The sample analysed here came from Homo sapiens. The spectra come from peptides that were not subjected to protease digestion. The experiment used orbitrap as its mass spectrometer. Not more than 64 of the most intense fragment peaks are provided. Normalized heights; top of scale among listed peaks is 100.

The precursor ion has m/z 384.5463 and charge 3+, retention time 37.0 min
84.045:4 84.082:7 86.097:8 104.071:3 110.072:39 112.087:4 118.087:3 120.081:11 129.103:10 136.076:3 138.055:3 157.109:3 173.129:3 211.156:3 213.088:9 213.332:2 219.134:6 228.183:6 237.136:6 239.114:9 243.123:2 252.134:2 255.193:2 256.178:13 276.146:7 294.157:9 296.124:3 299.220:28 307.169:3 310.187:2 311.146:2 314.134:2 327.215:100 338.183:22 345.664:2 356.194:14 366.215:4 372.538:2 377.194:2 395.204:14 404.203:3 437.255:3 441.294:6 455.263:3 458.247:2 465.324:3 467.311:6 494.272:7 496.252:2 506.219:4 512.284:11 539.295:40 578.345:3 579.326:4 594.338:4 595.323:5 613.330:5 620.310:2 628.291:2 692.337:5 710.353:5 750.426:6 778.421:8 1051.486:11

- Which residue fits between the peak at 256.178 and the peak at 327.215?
  Taking the difference yields 71.037, in agreement with alanine (A), residue mass 71.037.

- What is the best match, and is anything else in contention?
  RVAPDTGVHTV, 0.99

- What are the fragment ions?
  327.215 [b3], 539.295 [b5], 110.072 [immonium H], 299.220 [a3], 338.183 [y3-H2O], 356.194 [y3], 395.204 [int(TGVH)], 256.178 [b2], 512.284 [y5], 294.157 [int(GVH)], 213.088 [int(PD)], 239.114 [int(HT)], 778.421 [b8-H2O], 494.272 [y5-H2O], 237.136 [int(VH)], 228.183 [a2], 219.134 [y2], 595.323 [y6-H2O], 613.330 [y6], 710.353 [y7-H2O], 112.087 [immonium R-NH3], 437.255 [y4-H2O], 455.263 [y4], 404.203 [y8-H2O(2+)], 118.087 [y1], 307.169 [y6(2+)], 296.124 [int(PDT-H2O)], 310.187 [b3-NH3], 458.247 [b9-H2O(2+)], 314.134 [int(PDT)]

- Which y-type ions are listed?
  y1, y2, y3, y4, y5 and y6.